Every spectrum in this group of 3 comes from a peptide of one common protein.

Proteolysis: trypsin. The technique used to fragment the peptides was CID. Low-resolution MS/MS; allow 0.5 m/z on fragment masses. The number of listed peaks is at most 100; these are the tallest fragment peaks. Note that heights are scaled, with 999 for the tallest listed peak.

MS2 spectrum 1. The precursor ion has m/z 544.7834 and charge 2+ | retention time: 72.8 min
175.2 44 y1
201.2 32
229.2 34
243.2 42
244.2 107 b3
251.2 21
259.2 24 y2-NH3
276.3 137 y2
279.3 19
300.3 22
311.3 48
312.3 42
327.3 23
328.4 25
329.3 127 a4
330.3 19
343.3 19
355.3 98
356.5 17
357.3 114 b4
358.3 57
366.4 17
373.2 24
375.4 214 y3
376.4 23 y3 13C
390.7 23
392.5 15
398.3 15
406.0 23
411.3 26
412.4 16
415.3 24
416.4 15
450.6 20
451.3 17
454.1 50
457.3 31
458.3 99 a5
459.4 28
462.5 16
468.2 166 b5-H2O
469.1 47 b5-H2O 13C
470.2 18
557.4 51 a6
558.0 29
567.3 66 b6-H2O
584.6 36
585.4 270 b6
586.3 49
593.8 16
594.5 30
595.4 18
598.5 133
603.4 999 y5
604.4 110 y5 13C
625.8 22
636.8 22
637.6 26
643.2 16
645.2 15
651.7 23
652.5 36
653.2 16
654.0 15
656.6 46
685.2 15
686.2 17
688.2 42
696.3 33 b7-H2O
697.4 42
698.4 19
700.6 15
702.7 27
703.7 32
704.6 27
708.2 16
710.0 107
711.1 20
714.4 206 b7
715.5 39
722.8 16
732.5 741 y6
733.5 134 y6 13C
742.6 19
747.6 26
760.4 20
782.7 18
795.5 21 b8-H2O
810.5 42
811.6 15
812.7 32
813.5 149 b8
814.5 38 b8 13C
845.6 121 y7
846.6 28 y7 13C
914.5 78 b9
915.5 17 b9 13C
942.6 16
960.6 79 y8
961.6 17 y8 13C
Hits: {"GADLEVEVTR": 0.99}

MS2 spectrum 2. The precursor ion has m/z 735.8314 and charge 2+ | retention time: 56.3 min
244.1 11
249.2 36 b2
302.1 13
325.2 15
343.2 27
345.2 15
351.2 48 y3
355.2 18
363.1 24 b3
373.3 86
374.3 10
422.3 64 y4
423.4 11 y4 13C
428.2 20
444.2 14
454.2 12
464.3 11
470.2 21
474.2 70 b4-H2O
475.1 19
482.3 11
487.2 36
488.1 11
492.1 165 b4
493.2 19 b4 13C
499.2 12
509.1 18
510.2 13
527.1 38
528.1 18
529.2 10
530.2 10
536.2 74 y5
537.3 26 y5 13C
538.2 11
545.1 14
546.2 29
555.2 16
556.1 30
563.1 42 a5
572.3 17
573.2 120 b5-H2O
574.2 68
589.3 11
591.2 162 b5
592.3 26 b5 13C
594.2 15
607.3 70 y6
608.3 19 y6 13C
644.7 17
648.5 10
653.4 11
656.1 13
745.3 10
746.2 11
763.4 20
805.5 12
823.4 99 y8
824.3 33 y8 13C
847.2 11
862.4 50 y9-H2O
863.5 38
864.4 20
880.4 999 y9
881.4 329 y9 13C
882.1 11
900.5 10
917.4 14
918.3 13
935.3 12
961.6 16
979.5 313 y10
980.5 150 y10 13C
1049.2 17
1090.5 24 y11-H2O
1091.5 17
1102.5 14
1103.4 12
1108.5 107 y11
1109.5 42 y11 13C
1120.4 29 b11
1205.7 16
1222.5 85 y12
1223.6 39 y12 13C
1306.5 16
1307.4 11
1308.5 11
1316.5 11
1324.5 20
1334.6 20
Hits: {"M[Oxidation]TNEVGDTANAGFK": 0.99}

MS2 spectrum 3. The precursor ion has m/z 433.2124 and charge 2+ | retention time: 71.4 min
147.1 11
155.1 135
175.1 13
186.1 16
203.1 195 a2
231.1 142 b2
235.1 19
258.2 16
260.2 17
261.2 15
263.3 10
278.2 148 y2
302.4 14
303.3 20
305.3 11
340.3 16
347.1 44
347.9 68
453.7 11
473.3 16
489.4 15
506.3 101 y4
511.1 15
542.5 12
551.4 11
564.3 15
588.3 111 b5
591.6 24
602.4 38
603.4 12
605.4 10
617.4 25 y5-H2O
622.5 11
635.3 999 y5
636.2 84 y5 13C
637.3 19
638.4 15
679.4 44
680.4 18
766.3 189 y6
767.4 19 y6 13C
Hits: {"VMELDMK": 0.99}

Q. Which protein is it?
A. Putative membrane protein (yvqG, Q6MHB4, Bdellovibrio bacteriovorus).

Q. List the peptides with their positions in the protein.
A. GADLEVEVTR (79-88), VMELDMK (108-114), MTNEVGDTANAGFK (217-230).

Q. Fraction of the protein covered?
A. covered=31; length=246 residues; coverage=13%